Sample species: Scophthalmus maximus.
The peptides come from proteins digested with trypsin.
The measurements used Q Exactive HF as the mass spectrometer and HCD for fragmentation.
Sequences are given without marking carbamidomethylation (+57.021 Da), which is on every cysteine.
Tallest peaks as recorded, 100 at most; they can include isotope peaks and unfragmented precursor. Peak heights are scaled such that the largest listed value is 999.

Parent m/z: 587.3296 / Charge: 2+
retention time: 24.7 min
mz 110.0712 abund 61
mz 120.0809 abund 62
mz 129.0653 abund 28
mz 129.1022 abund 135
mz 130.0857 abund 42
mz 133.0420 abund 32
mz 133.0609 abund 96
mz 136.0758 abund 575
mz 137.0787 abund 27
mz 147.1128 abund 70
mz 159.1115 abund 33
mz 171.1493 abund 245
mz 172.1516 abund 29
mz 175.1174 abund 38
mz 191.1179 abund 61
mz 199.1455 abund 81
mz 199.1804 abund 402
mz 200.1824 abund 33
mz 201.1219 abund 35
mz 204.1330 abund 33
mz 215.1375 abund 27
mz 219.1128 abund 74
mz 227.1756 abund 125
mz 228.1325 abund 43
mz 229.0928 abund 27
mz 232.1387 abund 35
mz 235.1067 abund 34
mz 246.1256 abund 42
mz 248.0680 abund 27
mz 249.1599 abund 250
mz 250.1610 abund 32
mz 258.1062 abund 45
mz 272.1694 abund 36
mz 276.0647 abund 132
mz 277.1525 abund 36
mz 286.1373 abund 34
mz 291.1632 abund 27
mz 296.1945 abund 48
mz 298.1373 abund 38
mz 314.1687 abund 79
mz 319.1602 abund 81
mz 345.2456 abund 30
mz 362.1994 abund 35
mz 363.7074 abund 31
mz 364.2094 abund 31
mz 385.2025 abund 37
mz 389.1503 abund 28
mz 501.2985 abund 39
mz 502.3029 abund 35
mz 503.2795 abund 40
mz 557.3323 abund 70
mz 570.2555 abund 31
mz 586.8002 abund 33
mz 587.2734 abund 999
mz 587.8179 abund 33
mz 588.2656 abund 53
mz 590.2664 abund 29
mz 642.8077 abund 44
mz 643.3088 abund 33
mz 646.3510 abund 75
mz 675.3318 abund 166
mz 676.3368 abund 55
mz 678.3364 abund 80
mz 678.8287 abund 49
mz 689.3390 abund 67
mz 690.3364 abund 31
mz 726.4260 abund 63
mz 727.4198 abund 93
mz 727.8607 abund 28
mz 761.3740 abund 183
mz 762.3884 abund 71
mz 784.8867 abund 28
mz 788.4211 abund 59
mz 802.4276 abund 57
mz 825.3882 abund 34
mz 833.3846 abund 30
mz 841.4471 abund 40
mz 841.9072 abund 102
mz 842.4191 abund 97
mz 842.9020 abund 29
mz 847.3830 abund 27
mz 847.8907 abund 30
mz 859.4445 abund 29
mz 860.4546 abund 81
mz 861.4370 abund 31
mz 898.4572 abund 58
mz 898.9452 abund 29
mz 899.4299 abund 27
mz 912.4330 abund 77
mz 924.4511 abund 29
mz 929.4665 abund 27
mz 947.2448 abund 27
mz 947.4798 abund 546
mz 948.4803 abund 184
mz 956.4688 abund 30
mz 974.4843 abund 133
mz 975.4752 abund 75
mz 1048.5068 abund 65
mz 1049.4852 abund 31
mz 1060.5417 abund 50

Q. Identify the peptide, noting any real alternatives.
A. IISVDGNLASGK - 99%

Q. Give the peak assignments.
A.
- y1, 147.1128
- y2, 204.1330
- y3, 291.1632
- y4, 362.1994
- y7, 646.3510
- y8, 761.3740
- y9, 860.4546
- y10, 947.4798
- y11, 1060.5417
- b2, 227.1756
- y1-H2O, 129.1022
- y1-NH3, 130.0857
- y9-H2O, 842.4191
- y10-H2O, 929.4665
- b3-H2O, 296.1945
- a2, 199.1804
- a2 M+1, 200.1824
- y10 M+1, 948.4803

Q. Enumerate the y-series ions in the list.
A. y1, y2, y3, y4, y7, y8, y9, y10 and y11.

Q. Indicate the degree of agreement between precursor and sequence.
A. The m/z calculates to 587.3273, so the error is +3.9 ppm.

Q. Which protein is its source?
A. NADH dehydrogenase [ubiquinone] 1 alpha subcomplex subunit 10, mitochondrial (F2P81_021584, A0A6A4S1J9), residues 59 to 70; the same sequence is also encoded elsewhere (other genes: 1).